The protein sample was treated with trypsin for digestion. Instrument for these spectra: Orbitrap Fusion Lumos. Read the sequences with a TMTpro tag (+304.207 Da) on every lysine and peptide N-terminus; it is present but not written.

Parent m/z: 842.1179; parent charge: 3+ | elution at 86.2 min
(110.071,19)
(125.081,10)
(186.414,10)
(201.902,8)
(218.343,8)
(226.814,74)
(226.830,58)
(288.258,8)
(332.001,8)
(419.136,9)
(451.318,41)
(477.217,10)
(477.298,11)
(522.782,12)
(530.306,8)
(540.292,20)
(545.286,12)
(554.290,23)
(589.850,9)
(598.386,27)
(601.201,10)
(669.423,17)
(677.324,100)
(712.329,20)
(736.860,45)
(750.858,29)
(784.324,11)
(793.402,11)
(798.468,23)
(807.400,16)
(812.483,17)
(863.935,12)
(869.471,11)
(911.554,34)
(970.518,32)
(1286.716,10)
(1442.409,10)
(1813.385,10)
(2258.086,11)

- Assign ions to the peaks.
    110.071 imm. H
  451.318 y1
  477.298 b2
  545.286 b7-H2O^2
  554.290 b7^2
  598.386 y2
  669.423 y3
  677.324 b9^2
  750.858 b10^2
  798.468 y4
  807.400 b11^2
  863.935 b12^2
  869.471 b5
  911.554 y5
  970.518 b6
  1286.716 y8

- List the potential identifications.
  ATYTQTHMDFIIEAFK
Confidence: high

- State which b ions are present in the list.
  b2, b5, b6, b7, b9, b10, b11 and b12.